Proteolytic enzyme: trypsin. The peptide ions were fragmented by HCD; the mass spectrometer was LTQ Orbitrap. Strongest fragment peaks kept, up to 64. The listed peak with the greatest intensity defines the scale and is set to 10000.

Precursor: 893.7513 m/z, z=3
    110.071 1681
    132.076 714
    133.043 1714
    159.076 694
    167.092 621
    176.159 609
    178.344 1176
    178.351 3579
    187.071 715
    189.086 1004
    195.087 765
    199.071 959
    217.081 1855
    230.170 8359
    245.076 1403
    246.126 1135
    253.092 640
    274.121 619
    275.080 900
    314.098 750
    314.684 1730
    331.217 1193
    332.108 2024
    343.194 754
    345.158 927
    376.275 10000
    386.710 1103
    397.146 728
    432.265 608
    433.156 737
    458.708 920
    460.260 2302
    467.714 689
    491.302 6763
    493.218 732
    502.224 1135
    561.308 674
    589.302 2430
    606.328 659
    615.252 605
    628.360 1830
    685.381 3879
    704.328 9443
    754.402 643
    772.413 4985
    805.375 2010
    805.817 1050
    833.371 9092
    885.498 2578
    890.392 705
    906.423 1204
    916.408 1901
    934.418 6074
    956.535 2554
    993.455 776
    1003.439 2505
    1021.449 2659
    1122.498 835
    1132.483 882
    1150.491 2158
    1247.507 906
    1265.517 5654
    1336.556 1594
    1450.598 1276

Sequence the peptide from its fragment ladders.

The precursor ion (m/z 893.7513, charge 3+) has a neutral mass of 2678.232 Da.

For the y series, read from the C-terminus and start from water plus a proton (19.018):
y1 376.275: +357.257 = K(+229.16)
y2 491.302: +115.027 = D
y3 628.360: +137.058 = H
y4 685.381: +57.021 = G
y5 772.413: +87.032 = S
y6 885.498: +113.085 = L/I
y7 956.535: +71.037 = A
Mass difference, last y ion to MH+: 1722.70 = a gap (residues unknown)

We read the b series from the N-terminus, starting from a proton (1.007):
b1 331.217: +330.210 = T with the terminal +229.16
b2 460.260: +129.043 = E
b3 589.302: +129.042 = E
b4 704.328: +115.026 = D
b5 833.371: +129.043 = E
b6 934.418: +101.047 = T
b7 1021.449: +87.031 = S
b8 1150.491: +129.042 = E
b9 1265.517: +115.026 = D
b10 1336.556: +71.039 = A
b11 1450.598: +114.042 = N

Given the precursor mass, the b ion at 1450.598 and the y ion at 956.535 break bonds that are 273.11 apart: a gap, perhaps C(+57.02) + L/I, or S + W

Combined: [TMT6plex]-TEEDETSEDAN[273.11 Da]ALSGHDK[TMT6plex]. These steps give only the mass of each gap. Read L as L or I.

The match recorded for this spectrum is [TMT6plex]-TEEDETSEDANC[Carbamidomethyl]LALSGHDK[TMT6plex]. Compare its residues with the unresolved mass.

C[Carbamidomethyl]L weighs 273.115, for the gap of 273.11.
The whole peptide comes to 2678.238 Da, against 2678.232 measured.

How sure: 0.99
Annotated peaks: y1 376.275, b4 704.328, b5 833.371, whole tag 230.170, y2 491.302, b6 934.418, b9 1265.517, y5 772.413, y4 685.381, b7 1021.449, y6 885.498, y7 956.535, b7-H2O 1003.439, b3 589.302, b2 460.260, b8 1150.491, internal-SED 332.108, a5 805.375, b6-H2O 916.408, internal-SE 217.081, y3 628.360, y3²⁺ 314.684, Imm-C(cam) 133.043, Imm-H 110.071, b10 1336.556, internal-ED 245.076, b11 1450.598, a6 906.423, b1 331.217, internal-C[Carbamidomethyl]L-CO 246.126, y5²⁺ 386.710, internal-TS 189.086, internal-SE-H2O 199.071, internal-C[Carbamidomethyl]LA 345.158, b9-H2O 1247.507, internal-NC[Carbamidomethyl] 275.080, b8-H2O 1132.483, a8 1122.498, a7 993.455, internal-GH 195.087, y4²⁺ 343.194, internal-SED-H2O 314.098, internal-DETS 433.156, internal-SGHD 397.146, internal-DA 187.071, internal-DA-CO 159.076, a3 561.308, y9-H2O²⁺ 606.328, y5-H2O 754.402, internal-HD 253.092, internal-GH-CO 167.092, internal-C[Carbamidomethyl]L 274.121, a2 432.265